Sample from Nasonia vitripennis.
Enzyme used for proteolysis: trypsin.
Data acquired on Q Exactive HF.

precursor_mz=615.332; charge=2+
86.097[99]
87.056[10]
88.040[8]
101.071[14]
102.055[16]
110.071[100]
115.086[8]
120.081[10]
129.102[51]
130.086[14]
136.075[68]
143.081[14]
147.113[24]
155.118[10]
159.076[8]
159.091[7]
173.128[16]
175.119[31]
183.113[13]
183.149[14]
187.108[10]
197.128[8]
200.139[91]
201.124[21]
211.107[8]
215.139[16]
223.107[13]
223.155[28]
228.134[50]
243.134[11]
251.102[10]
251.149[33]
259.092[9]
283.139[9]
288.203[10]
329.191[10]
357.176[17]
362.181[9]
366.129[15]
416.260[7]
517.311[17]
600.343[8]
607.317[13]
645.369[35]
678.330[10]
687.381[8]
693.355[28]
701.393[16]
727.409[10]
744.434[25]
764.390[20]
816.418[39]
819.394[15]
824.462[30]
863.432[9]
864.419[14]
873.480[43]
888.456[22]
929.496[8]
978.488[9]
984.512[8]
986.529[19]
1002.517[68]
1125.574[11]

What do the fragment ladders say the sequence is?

A neutral mass of 1228.649 Da follows from the precursor at m/z 615.332 with charge 2+.

y ions, from the C-terminus, starting at water plus a proton (19.018):
y1 175.119: +156.101 = R
y2 288.203: +113.084 = L/I
y3 416.260: +128.057 = Q
y4 517.311: +101.051 = T
y5 645.369: +128.058 = Q
y6 744.434: +99.065 = V
y7 873.480: +129.046 = E
y8 1002.517: +129.037 = E
Whole peptide (MH+) minus the last y ion: 227.14 = a gap, perhaps A + R, or L/I + N, or Q + V

b series read N-terminus first; origin at a proton (1.007):
b2 228.134: +227.127 = a gap, perhaps A + R, or L/I + N, or Q + V
b3 357.176: +129.042 = E

These singly charged ions give only part of the sequence: {227.127}EEVQTQLR. I and L are not distinguished.

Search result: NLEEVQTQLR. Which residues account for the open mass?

Gap 227.127 -> NL (227.127)
Its calculated mass is 1228.641 Da, and the precursor gives 1228.649.

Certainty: 99%
Annotated peaks:
y1 175.12
y2 288.20
y3 416.26
y4 517.31
y5 645.37
y6 744.43
y7 873.48
y8 1002.52
b2 228.13
b3 357.18
y6-NH3 727.41
y8-H2O 984.51
b2-NH3 211.11
a1 87.06
a2 200.14
Imm-L/I 86.10
Imm-Q 101.07
Imm-E 102.06